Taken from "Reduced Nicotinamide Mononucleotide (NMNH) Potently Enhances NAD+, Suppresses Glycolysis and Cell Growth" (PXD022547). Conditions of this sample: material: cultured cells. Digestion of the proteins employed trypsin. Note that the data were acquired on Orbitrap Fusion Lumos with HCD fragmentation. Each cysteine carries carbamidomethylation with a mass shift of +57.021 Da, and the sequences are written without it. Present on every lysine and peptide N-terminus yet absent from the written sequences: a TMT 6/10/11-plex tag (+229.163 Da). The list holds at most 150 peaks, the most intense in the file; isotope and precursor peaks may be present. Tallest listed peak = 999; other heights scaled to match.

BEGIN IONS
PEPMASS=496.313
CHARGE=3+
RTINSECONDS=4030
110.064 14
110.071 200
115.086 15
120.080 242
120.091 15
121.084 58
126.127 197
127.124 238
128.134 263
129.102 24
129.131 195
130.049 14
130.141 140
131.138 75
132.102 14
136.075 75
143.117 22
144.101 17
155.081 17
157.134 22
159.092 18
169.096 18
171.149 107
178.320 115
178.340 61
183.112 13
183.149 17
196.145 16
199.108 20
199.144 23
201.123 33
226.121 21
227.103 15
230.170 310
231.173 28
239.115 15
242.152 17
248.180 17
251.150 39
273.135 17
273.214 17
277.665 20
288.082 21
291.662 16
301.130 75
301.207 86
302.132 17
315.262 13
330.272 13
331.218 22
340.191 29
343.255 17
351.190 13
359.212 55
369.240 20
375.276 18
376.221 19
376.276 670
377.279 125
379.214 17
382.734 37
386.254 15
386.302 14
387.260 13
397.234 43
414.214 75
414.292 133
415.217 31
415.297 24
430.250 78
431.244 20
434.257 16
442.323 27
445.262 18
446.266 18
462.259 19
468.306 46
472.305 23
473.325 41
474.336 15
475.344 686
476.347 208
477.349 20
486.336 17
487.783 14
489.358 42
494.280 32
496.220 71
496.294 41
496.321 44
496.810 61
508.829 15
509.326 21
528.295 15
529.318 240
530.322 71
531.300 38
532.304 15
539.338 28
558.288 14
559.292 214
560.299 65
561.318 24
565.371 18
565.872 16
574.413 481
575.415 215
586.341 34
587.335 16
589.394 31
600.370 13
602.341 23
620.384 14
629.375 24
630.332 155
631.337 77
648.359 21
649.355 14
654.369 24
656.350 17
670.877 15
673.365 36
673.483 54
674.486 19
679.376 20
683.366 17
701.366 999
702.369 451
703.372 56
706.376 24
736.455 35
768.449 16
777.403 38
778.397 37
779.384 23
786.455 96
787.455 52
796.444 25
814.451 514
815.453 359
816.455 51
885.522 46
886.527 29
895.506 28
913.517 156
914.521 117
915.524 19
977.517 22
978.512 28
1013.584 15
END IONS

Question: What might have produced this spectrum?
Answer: ALN[Deamidated]GDLVVVK
Certainty: 0.99

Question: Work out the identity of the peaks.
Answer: [(376.276, "y1"), (475.344, "y2"), (574.413, "y3"), (673.483, "y4"), (301.207, "b1"), (414.292, "b2"), (529.318, "b3"), (586.341, "b4"), (701.366, "b5"), (814.451, "b6"), (913.517, "b7"), (796.444, "b6-H2O"), (895.506, "b7-H2O"), (273.214, "a1"), (786.455, "a6"), (885.522, "a7"), (171.149, "internal VV-CO"), (199.144, "internal VV"), (288.082, "internal N[Deamidated]GD"), (230.170, "cleaved tag"), (126.127, "reporter"), (127.124, "reporter"), (128.134, "reporter"), (129.131, "reporter"), (130.141, "reporter"), (131.138, "reporter"), (231.173, "cleaved tag isotope"), (377.279, "y1 isotope"), (415.297, "b2 isotope"), (476.347, "y2 isotope"), (477.349, "y2 2nd isotope"), (530.322, "b3 isotope"), (575.415, "y3 isotope"), (674.486, "y4 isotope"), (702.369, "b5 isotope"), (703.372, "b5 2nd isotope"), (787.455, "a6 isotope"), (815.453, "b6 isotope"), (816.455, "b6 2nd isotope"), (886.527, "a7 isotope"), (914.521, "b7 isotope"), (915.524, "b7 2nd isotope")]

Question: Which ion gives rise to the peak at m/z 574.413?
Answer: The ion at m/z 574.413 is y3, corresponding to the last 3 residues (VVK), charge 1+.